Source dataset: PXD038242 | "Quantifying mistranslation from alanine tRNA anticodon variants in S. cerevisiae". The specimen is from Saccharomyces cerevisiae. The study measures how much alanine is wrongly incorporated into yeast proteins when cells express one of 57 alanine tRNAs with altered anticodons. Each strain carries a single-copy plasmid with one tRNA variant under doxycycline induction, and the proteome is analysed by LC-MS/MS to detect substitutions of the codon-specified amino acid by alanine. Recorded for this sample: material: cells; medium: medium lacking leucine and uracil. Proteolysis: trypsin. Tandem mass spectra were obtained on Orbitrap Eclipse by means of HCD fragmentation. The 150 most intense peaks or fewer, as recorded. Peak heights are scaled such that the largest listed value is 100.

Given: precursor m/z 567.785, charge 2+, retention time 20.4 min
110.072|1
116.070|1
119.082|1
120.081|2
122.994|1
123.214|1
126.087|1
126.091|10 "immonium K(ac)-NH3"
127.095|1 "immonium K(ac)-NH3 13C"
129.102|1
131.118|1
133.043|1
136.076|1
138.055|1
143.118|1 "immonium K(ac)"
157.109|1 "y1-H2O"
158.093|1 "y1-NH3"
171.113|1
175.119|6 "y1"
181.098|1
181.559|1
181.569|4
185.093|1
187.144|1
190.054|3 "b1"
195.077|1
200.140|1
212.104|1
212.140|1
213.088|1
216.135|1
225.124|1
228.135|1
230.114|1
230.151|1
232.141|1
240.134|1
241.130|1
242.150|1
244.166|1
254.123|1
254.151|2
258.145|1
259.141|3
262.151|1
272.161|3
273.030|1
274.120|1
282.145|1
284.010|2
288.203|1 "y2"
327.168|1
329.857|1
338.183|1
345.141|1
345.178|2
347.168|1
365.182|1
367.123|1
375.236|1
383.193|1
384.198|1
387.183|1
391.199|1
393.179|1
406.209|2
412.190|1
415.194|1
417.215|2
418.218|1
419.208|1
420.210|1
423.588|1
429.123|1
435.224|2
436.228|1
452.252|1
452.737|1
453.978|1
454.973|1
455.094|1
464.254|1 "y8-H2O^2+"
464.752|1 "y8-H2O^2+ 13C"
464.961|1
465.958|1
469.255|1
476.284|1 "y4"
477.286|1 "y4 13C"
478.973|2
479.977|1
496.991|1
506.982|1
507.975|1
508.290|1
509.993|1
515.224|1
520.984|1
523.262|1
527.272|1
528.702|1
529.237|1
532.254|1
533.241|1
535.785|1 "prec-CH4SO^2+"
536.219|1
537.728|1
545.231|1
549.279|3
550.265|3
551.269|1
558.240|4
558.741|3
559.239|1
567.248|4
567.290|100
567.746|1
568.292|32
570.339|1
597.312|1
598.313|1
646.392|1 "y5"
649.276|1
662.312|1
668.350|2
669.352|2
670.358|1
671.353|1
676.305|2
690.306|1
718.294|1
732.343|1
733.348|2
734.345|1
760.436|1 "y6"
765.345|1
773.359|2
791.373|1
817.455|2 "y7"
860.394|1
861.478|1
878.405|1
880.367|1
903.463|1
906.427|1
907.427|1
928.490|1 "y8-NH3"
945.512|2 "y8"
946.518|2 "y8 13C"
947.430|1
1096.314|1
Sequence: [Acetyl]-M[Oxidation]QGNK[Acetyl]STIR (prob. 90%)
Modifications: acetylation on the N-terminus, oxidation on M1 and acetylation on K5 | Monoisotopic mass: 1133.5499 Da | Share of listed intensity explained: 12% | Backbone bonds with an ion: 7 of 8 | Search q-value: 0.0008 | Precursor neutral mass: 1133.555 Da